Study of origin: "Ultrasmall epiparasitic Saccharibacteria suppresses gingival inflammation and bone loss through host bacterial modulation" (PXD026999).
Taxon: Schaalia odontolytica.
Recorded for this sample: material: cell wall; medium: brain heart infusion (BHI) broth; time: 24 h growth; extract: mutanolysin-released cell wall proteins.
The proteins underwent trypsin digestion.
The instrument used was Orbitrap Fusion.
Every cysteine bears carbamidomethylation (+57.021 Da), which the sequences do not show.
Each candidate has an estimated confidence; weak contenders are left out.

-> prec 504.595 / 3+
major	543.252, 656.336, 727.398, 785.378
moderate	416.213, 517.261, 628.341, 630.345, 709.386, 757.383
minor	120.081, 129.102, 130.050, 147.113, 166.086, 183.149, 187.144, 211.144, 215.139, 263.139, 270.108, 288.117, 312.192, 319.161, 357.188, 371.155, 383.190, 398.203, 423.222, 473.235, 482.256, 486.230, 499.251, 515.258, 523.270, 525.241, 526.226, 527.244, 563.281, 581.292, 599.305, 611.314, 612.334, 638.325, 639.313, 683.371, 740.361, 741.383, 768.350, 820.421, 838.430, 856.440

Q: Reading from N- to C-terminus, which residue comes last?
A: K, that is, lysine.

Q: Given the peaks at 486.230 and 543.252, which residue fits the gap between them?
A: It works out to 57.022, which fits glycine (G) (residue mass 57.021).

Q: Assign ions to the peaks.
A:
- 727.398: y7
- 656.336: b6
- 543.252: b5
- 785.378: b7
- 416.213: y4
- 628.341: a6
- 757.383: a7
- 517.261: y5
- 630.345: y6
- 709.386: y7-H2O
- 838.430: y8-H2O
- 486.230: b4
- 183.149: int(PL-CO)
- 499.251: y5-H2O
- 211.144: int(PL)
- 856.440: y8
- 312.192: int(PLT)
- 612.334: y6-H2O
- 398.203: y4-H2O
- 581.292: int(PLTPGD)
- 515.258: a5
- 319.161: y3
- 270.108: int(PGD)
- 357.188: b3
- 525.241: b5-H2O
- 768.350: b7-NH3
- 638.325: b6-H2O
- 371.155: int(TPGD)
- 526.226: b5-NH3
- 639.313: b6-NH3
- 147.113: y1
- 215.139: int(LT)
- 187.144: int(LT-CO)
- 129.102: y1-H2O

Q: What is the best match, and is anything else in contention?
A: RAEEGLEPLTPGDK - near certain, 99%

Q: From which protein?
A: Large ribosomal subunit protein uL24 (rplX, A0A0V8RY30), residues 31 to 44.

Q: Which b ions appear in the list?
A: b3, b4, b5, b6 and b7.

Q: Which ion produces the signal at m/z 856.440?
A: The signal at m/z 856.440 corresponds to y8, namely the last 8 residues (EPLTPGDK), charge 1+.